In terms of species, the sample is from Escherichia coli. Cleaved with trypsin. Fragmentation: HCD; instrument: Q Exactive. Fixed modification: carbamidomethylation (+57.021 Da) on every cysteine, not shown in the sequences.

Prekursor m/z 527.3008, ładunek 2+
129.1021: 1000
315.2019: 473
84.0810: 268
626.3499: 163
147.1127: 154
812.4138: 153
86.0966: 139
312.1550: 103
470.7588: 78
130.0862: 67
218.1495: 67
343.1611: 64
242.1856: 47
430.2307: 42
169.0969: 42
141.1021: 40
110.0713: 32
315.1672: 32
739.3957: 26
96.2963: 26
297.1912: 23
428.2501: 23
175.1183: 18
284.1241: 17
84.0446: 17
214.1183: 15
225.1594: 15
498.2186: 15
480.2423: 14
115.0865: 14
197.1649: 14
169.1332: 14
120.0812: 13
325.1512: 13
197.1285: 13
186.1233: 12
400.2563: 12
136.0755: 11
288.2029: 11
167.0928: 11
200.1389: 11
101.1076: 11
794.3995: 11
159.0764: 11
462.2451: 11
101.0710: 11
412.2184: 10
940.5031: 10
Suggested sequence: IKGEPVDPAK
Reliability: 99%
Next best: nothing close
Elemental formula: C47H80N12O15 | Theoretical neutral mass: 1052.5866 Da | Precursor mass error: +0.4 ppm | Matched intensity: 92% | Backbone bonds with an ion: 7 of 9 | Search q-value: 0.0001 | Species: Escherichia coli | Order taken from the database: G3-E4, P5-V6
Ions assigned:
- 147.11: y1
- 218.15: y2
- 315.20: y3
- 430.23: y4
- 626.35: y6
- 812.41: y8
- 940.50: y9
- 470.76: y9++
- 242.19: b2
- 428.25: b4
- 739.40: b7
- 129.10: y1-H2O
- 130.09: y1-NH3
- 200.14: y2-H2O
- 297.19: y3-H2O
- 412.22: y4-H2O
- 794.40: y8-H2O
- 462.25: y9-NH3++
- 225.16: b2-NH3
- 400.26: a4
- 141.10: PA-CO internal
- 169.10: PA internal
- 169.13: PV-CO internal
- 186.12: KG internal
- 197.13: PV internal
- 284.12: GEP internal
- 312.16: PVD internal
- 315.17: KGE internal
- 480.24: PVDPA internal
- 84.04: Imm-E-H2O
- 84.08: Imm-K-NH3
- 86.10: Imm-L/I
- 101.11: Imm-K